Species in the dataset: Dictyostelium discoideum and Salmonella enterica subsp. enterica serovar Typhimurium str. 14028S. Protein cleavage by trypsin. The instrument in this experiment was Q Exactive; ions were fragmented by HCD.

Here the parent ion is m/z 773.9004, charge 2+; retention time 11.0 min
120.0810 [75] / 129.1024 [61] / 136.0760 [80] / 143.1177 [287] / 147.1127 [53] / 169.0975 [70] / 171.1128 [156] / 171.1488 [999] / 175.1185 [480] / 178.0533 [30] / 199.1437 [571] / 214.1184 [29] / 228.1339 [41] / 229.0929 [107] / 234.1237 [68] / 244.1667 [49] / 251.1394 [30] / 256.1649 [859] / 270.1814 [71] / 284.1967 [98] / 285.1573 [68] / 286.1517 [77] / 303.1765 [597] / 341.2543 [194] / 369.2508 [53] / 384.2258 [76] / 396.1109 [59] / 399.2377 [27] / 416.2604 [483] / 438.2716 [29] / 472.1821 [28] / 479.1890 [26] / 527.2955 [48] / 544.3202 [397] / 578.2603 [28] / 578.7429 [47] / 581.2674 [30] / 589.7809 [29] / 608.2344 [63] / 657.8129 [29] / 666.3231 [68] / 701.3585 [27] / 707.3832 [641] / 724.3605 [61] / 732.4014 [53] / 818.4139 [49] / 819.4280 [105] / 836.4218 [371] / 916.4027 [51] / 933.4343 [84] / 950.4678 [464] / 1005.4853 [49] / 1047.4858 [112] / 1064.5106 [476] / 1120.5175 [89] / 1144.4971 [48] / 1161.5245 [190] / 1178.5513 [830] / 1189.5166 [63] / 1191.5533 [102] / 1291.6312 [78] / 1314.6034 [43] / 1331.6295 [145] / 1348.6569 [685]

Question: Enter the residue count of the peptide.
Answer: 13 amino acid residues.

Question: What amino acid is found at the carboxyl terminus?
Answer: The residue is arginine (R).

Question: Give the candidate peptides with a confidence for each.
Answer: VVGLNNNEYQIQR - confident

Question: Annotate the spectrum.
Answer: 175.1185 -> y1, 303.1765 -> y2, 416.2604 -> y3, 544.3202 -> y4, 707.3832 -> y5, 836.4218 -> y6, 950.4678 -> y7, 1064.5106 -> y8, 1178.5513 -> y9, 589.7809 -> y9^2, 1291.6312 -> y10, 1348.6569 -> y11, 724.3605 -> y12^2, 199.1437 -> b2, 256.1649 -> b3, 369.2508 -> b4, 286.1517 -> y2-NH3, 399.2377 -> y3-NH3, 527.2955 -> y4-NH3, 818.4139 -> y6-H2O, 933.4343 -> y7-NH3, 1047.4858 -> y8-NH3, 1161.5245 -> y9-NH3, 581.2674 -> y9-NH3^2, 1331.6295 -> y11-NH3, 666.3231 -> y11-NH3^2, 171.1488 -> a2, 341.2543 -> a4, 143.1177 -> GL-CO internal, 171.1128 -> GL internal, 228.1339 -> LN internal, 229.0929 -> NN internal, 270.1814 -> VGL internal, 285.1573 -> GLN internal, 384.2258 -> VGLN internal, 136.0760 -> imm(Y)

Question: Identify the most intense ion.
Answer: m/z 171.1488 represents a2, namely the first 2 residues (VV), charge 1+, minus CO.

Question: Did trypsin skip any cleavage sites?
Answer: No, none.

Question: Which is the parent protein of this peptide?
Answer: Probable cycloartenol-C-24-methyltransferase 1 (smt1, Q54I98, Dictyostelium discoideum), residues 137 to 149.